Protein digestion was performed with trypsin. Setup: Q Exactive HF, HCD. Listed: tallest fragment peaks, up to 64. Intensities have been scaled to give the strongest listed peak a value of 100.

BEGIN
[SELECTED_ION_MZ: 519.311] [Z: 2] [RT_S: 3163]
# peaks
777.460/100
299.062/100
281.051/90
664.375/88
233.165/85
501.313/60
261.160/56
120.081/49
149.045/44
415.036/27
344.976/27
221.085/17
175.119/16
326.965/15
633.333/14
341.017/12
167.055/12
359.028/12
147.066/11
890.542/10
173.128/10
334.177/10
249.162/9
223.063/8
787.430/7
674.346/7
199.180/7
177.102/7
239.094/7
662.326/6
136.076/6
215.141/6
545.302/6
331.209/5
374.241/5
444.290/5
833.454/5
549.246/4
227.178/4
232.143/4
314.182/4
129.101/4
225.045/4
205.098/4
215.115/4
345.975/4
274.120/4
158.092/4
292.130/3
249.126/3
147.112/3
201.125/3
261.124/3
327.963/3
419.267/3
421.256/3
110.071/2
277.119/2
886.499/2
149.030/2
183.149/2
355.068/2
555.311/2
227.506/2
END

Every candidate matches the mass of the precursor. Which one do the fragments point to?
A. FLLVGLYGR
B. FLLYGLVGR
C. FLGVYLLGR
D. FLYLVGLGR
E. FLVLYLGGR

The answer is B, FLLYGLVGR.

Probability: 0.99
Fragment annotation: 175.119: y1 +R | 232.143: y2 +G | 331.209: y3 +V | 444.290: y4 +L | 501.313: y5 +G | 664.375: y6 +Y | 777.460: y7 +L | 890.542: y8 +L | 261.160: b2 +FL | 374.241: b3 +L | 158.092: y1-NH3 | 215.115: y2-NH3 | 314.182: y3-NH3 | 233.165: a2 | 334.177: int(LYG) | 120.081: immonium F | 136.076: immonium Y
Likely co-fragmented peptide: GFSIPDVFR, 2+, precursor 519.27. Ions: 205.098: b2 | 292.130: b3 | 421.256: y3 | 633.333: y5 | 833.454: y7